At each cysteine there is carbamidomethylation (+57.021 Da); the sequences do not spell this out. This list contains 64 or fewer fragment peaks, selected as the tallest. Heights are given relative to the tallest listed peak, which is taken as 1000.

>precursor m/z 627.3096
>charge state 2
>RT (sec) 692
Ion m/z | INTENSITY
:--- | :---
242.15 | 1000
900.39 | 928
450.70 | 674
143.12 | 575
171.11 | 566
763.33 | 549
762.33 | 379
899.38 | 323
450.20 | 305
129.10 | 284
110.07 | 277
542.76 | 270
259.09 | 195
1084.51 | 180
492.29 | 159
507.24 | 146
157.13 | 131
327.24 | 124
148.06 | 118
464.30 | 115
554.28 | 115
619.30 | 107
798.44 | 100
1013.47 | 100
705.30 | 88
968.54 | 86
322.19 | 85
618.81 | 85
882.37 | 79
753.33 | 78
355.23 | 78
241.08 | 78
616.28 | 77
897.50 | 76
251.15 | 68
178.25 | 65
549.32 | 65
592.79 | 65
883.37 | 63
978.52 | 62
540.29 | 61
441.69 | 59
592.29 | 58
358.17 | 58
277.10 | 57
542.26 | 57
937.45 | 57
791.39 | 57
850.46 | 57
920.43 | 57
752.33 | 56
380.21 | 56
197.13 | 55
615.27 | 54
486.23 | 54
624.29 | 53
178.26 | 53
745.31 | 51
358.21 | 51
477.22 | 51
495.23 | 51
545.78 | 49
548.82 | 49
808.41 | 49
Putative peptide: AVAIHGGKDQEE
Assignment confidence: 99%
Molecular formula: C52H84N16O20; Calculated monoisotopic mass: 1252.6048 Da; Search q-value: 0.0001; Source protein: Probable ATP-dependent RNA helicase DDX41 (DDX41, Q9UJV9); Location: 459-470; Organism: Homo sapiens; Precursor neutral mass: 1252.605 Da; Residues whose order the peaks leave open: A1-V2, G7-Q10
Interpreted peaks: 110.07 (imm H); 143.12 (a2); 148.06 (y1); 171.11 (b2); 242.15 (b3); 251.15 (internal-IH); 259.09 (y2-18); 277.10 (y2); 322.19 (internal-AIH); 327.24 (a4); 355.23 (b4); 358.17 (internal-GGKD); 450.20 (y8^2+); 464.30 (a5); 492.29 (b5); 542.26 (y10^2+); 705.30 (y6); 762.33 (y7); 899.38 (y8)

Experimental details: Sample from Homo sapiens. HA/SBP-tagged ACAD10 affinity-purified from HepG2 lysate with anti-HA or streptavidin beads; S-Trap digestion with trypsin/LysC; nano-LC reversed-phase C18 gradient; Orbitrap Fusion Lumos DDA with HCD, Orbitrap MS1/MS2; Proteome Discoverer Sequest search. Fragmentation: HCD; instrument: Orbitrap Fusion Lumos.